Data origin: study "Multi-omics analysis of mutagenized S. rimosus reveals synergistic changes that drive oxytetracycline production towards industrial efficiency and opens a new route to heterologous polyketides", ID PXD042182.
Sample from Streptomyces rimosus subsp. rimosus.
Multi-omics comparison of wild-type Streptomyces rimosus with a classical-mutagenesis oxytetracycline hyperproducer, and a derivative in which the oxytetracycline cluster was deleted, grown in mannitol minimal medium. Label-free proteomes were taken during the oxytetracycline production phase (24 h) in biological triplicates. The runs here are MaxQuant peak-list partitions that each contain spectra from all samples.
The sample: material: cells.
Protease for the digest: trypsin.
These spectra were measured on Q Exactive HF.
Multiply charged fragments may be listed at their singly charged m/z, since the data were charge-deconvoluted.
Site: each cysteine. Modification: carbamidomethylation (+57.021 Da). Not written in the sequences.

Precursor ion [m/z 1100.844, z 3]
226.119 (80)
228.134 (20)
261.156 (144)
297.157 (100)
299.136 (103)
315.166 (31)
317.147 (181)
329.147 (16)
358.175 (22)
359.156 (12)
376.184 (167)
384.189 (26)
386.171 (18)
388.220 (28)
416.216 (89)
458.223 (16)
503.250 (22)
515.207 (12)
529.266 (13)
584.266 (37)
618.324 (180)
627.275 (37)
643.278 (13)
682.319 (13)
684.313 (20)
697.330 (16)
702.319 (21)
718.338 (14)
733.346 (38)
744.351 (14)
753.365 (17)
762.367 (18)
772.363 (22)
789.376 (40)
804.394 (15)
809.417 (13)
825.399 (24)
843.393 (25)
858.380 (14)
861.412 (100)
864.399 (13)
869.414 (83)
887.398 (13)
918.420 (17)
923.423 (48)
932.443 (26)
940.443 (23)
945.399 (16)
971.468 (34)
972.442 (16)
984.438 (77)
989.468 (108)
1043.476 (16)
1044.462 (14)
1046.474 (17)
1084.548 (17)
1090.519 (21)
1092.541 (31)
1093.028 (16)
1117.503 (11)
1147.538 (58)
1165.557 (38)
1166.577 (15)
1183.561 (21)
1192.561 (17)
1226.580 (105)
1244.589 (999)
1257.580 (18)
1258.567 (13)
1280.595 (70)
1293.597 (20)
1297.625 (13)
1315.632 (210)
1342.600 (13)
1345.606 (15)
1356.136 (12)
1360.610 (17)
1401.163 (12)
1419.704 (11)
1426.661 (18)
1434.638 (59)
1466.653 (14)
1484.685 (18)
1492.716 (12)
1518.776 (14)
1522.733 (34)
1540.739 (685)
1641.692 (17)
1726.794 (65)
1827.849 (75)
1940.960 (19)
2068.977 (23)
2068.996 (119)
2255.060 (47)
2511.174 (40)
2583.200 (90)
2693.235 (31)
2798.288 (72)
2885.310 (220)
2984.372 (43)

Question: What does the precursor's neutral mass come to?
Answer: A neutral mass of 3299.510 Da follows from (m/z − 1.00728) × 3.

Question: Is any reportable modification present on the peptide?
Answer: Yes, record deamidation on N33.

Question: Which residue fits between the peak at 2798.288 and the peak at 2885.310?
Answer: The residue mass of serine (S) is 87.032, which matches the gap of 87.022.

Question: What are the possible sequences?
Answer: TSQVSSQAEQADGALTGEPQAPGTGAGADGGKN[+0.9840]GGK (confidence 99%)

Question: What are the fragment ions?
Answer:
* 226.12 = int(PQ)
* 228.13 = int(QV)
* 261.16 = y(3)
* 297.16 = int(PQA)
* 299.14 = b(3)-H2O
* 315.17 = int(SQV)
* 317.15 = b(3)
* 329.15 = int(QAE)
* 358.18 = y(8)-H2O++
* 359.16 = y(4)-NH3
* 376.18 = y(4)
* 384.19 = int(PGTGA)
* 388.22 = a(4)
* 416.22 = b(4)
* 503.25 = b(5)
* 618.32 = y(7)
* 718.34 = b(7)
* 733.35 = y(8)
* 762.37 = y(18)-NH3++
* 789.38 = b(8)
* 804.39 = y(9)
* 843.39 = y(10)-H2O
* 861.41 = y(10)
* 918.42 = b(9)
* 932.44 = y(11)
* 971.47 = y(12)-H2O
* 972.44 = y(12)-NH3
* 989.47 = y(12)
* 1046.47 = b(10)
* 1090.52 = y(13)
* 1117.50 = b(11)
* 1147.54 = y(14)
* 1183.56 = y(27)-NH3++
* 1226.58 = y(15)-H2O
* 1244.59 = y(15)
* 1297.63 = y(16)-H2O
* 1315.63 = y(16)
* 1342.60 = b(14)-H2O
* 1356.14 = y(30)++
* 1360.61 = b(14)
* 1426.66 = y(17)-NH3
* 1434.64 = y(32)-NH3++
* 1492.72 = y(33)++
* 1522.73 = y(18)-H2O
* 1540.74 = y(18)
* 1726.79 = y(20)
* 1827.85 = y(21)
* 1940.96 = y(22)
* 2069.00 = y(24)
* 2255.06 = y(26)
* 2583.20 = y(29)
* 2693.24 = y(30)-H2O
* 2798.29 = y(31)
* 2885.31 = y(32)
* 2984.37 = y(33)

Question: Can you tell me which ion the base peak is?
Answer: Assignment for m/z 1244.589: y(15), i.e. the last 15 residues (PGTGAGADGGKNGGK), charge 1+.

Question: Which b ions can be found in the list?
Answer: b3, b4, b5, b7, b8, b9, b10, b11 and b14.